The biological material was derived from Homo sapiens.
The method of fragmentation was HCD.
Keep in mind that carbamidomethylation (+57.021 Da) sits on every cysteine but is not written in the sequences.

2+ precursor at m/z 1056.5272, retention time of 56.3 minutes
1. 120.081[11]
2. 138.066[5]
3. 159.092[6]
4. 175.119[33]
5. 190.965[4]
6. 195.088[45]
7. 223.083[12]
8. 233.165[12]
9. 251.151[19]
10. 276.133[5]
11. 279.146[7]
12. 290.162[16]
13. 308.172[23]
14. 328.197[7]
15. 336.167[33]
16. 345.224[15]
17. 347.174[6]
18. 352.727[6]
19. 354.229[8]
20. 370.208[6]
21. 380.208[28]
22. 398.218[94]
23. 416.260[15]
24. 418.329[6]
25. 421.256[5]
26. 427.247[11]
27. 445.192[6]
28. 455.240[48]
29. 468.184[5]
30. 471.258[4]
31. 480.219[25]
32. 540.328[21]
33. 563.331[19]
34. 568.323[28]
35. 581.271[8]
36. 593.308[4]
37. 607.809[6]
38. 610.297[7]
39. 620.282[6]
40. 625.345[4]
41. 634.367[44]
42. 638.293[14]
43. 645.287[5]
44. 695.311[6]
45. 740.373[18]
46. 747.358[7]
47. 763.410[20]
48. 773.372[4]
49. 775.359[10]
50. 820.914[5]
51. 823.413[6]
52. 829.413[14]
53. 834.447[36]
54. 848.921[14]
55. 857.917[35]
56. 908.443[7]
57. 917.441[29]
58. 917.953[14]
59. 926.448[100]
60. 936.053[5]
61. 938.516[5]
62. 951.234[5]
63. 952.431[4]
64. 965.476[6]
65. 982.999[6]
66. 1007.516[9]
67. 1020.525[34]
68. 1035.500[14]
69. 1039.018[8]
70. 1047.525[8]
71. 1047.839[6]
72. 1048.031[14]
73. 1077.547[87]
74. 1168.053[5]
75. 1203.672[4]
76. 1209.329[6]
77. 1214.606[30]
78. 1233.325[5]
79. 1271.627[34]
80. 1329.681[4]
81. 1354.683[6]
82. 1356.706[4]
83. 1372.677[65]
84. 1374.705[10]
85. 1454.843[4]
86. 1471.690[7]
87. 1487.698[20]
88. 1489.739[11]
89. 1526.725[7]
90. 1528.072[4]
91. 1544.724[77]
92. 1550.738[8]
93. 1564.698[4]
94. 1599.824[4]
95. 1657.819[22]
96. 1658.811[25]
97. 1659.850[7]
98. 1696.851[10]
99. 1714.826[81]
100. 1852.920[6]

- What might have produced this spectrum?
  FLHGLGDTGHGWAEAFAGIR
Chance of being right: 0.99

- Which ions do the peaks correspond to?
  120.081 (imm(F)); 159.092 (imm(W)); 175.119 (y1); 195.088 (internal-HG); 233.165 (a2); 251.151 (internal-LH); 276.133 (internal-FAG); 308.172 (internal-LHG); 328.197 (y3-NH3); 345.224 (y3); 347.174 (internal-AFAG); 380.208 (b3-H2O); 398.218 (b3); 416.260 (y4); 421.256 (internal-LHGL); 427.247 (a4); 455.240 (b4); 540.328 (a5); 563.331 (y5); 568.323 (b5); 607.809 (y11++); 625.345 (b6); 634.367 (y6); 740.373 (b7); 763.410 (y7); 775.359 (b15++); 823.413 (b8-H2O); 829.413 (y16++); 834.447 (y8); 848.921 (y17-H2O++); 857.917 (y17++); 917.441 (y18-H2O++); 926.448 (y18++); 1020.525 (y9); 1035.500 (b10); 1047.525 (prec-H2O++); 1048.031 (prec-H2O++ isotope); 1077.547 (y10); 1214.606 (y11); 1271.627 (y12); 1372.677 (y13); 1487.698 (y14); 1526.725 (y15-H2O); 1544.724 (y15); 1657.819 (y16); 1658.811 (y16 isotope); 1714.826 (y17)

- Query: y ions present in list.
  y1, y3, y4, y5, y6, y7, y8, y9, y10, y11, y12, y13, y14, y15, y16, y17 and y18.

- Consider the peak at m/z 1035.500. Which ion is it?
  m/z 1035.500 is labelled b10, which refers to the first 10 residues (FLHGLGDTGH), charge 1+.

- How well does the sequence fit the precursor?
  Compared with the calculated m/z (1056.5241), the error amounts to +2.9 ppm.

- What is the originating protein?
  Acyl-protein thioesterase 1 (LYPLA1, O75608), residues 26 to 45.